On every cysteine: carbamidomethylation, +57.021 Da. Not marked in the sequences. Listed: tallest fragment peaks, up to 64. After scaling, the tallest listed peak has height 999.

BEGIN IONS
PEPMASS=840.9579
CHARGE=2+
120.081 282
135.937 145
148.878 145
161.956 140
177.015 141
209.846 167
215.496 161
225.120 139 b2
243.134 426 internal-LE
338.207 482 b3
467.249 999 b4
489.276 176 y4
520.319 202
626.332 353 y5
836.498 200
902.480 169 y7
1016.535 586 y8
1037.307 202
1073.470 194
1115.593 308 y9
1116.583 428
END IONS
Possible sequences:
* (-17.03)-QLLEVVNYLHSQVR (firm, 99%)
Modifications: cyclisation to pyroglutamate on the N-terminus | Formula: C76H121N21O22 | Calculated monoisotopic mass: 1679.8995 Da | Share of listed intensity explained: 60% | Protein: Protein kinase, putative (Tb05.45E22.780, Q57Z06) | Residues the ladder does not order: Q1-L2, Y8-L9, S11-R14

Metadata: Organism: Trypanosoma brucei. Conditions of this sample: material: cells; time: bloodstream form. Proteolytic enzyme: trypsin. Instrument = Q Exactive. Fragments with a clear isotope pattern were recalculated as singly charged ions.